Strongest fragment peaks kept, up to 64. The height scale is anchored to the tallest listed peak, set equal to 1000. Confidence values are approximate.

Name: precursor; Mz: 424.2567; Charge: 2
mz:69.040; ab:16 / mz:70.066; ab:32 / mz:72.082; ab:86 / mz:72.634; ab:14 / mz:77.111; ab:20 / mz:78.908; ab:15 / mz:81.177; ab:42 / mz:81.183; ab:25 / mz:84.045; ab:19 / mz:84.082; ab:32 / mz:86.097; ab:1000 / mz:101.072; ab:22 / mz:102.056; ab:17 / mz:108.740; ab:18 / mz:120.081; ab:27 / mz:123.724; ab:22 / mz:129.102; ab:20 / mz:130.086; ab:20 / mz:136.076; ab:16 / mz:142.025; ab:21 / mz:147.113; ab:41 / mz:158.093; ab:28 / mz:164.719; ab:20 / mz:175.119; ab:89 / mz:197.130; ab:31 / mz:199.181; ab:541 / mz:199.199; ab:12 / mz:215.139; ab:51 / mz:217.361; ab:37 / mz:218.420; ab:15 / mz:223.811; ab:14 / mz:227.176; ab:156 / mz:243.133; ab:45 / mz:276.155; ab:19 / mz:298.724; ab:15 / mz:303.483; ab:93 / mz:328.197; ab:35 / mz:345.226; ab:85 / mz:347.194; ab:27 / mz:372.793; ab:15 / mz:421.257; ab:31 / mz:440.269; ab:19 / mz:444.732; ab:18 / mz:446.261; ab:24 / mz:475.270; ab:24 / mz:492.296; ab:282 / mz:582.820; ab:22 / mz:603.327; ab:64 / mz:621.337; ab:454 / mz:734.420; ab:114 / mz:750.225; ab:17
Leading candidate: LLEFGLR
Reliability: 99%
PTMs: none
Elemental formula: C40H66N10O10
Calculated mass: 846.4963 Da
Precursor mass error: +3.0 ppm
Organism: Drosophila melanogaster
Observed mass: 846.499 Da
Residues the ladder does not order: G5-L6
Ions assigned: 86.097 -> imm. L/I, 199.181 -> a2, 621.337 -> y5, 492.296 -> y4, 227.176 -> b2, 734.420 -> y6, 175.119 -> y1, 345.226 -> y3, 603.327 -> y5-18, 215.139 -> int(LE-28), 243.133 -> int(LE), 328.197 -> y3-17, 158.093 -> y1-17, 120.081 -> imm. F, 475.270 -> y4-17, 84.045 -> imm. E-18, 102.056 -> imm. E

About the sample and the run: The sample was obtained from Drosophila melanogaster. Sample details: material: cultured cells; medium: Schneider's Drosophila medium; time: 48 h. Digested with trypsin. The peptide ions were fragmented by HCD; the mass spectrometer was Q Exactive HF.